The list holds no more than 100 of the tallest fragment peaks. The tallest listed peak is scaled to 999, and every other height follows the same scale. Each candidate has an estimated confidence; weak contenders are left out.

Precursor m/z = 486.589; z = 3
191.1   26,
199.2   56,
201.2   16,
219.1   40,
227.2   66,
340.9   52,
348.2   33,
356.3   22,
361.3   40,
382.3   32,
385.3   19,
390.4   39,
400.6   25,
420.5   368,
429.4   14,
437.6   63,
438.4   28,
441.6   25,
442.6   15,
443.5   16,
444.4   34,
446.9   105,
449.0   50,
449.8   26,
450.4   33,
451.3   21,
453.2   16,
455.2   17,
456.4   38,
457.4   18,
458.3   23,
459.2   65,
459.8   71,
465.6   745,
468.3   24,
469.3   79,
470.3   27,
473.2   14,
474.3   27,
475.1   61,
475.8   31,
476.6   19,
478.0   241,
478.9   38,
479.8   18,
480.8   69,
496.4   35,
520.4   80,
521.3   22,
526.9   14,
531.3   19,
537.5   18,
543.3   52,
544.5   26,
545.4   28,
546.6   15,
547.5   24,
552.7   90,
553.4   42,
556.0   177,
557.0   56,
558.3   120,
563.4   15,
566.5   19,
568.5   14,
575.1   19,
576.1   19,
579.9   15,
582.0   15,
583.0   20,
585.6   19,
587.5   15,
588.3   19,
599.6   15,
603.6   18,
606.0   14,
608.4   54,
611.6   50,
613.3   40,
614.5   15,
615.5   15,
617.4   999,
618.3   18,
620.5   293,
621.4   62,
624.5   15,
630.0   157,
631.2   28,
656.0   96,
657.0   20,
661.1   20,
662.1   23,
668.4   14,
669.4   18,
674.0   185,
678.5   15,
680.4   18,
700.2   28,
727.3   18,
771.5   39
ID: M[Oxidation]AEAFLVHSAPIR [99%]
PTMs: oxidation on M1 | Formula: C65H104N18O18S | Calculated monoisotopic mass: 1456.7497 Da | Intensity explained: 15% | Backbone bonds with an ion: 7 of 12 | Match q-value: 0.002 | Order not shown by the fragments: L6-H8, A10-R13
Identified fragments: 456.4 [y4], 543.3 [y5], 446.9 [y8++], 520.4 [y9++], 556.0 [y10++], 620.5 [y11++], 656.0 [y12++], 219.1 [b2], 348.2 [b3], 191.1 [a2]

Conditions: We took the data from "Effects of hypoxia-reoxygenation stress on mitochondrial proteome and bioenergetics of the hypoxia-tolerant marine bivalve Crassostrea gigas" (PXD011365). In terms of species, the sample is from Magallana gigas. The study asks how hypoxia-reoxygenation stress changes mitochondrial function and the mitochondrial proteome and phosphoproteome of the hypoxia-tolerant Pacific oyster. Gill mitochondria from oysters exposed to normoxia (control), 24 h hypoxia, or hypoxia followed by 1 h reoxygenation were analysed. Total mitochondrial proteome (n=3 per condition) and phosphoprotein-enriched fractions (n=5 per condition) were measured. Sample details: material: gill mitochondria; extract: phosphoprotein-enriched mitochondrial proteins. The enzyme used for digestion was trypsin. Fragments were measured at unit resolution, so match them within 0.5 m/z.